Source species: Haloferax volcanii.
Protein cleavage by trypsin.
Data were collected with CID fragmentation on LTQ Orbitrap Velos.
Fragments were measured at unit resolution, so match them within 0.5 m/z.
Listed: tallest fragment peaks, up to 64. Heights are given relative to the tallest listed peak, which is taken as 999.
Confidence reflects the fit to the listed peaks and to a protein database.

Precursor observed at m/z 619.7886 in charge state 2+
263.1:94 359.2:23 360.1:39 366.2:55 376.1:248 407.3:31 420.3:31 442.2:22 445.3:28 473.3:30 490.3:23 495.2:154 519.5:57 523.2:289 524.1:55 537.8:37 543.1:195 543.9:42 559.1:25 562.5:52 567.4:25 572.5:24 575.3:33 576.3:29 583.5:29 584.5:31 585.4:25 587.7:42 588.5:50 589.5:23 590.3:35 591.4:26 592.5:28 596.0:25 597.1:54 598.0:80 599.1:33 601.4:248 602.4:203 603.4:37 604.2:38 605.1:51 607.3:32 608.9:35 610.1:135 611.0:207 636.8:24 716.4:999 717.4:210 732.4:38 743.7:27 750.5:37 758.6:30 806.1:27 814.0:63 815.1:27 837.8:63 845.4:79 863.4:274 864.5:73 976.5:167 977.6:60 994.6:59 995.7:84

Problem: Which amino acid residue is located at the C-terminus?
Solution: It is arginine (R).

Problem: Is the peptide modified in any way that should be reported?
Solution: Yep: oxidation on M2.

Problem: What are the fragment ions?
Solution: b2 at 263.1 | b3 at 376.1 | y4-17 at 473.3 | y4 at 490.3 | a4 at 495.2 | b4 at 523.2 | b4 isotope at 524.1 | y5-18 at 601.4 | precursor-18^2+ at 611.0 | y6 at 716.4 | y6 isotope at 717.4 | y7-18 at 845.4 | y7 at 863.4 | y7 isotope at 864.5 | y8 at 976.5 | y8 isotope at 977.6

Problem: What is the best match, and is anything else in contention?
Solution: DM[Oxidation]LFPETVDR 0.99

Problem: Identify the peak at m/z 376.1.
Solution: It is b3 at m/z 376.1: the first 3 residues (DML), charge 1+.

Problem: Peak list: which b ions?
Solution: b2, b3 and b4.

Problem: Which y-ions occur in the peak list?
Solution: y4, y6, y7 and y8.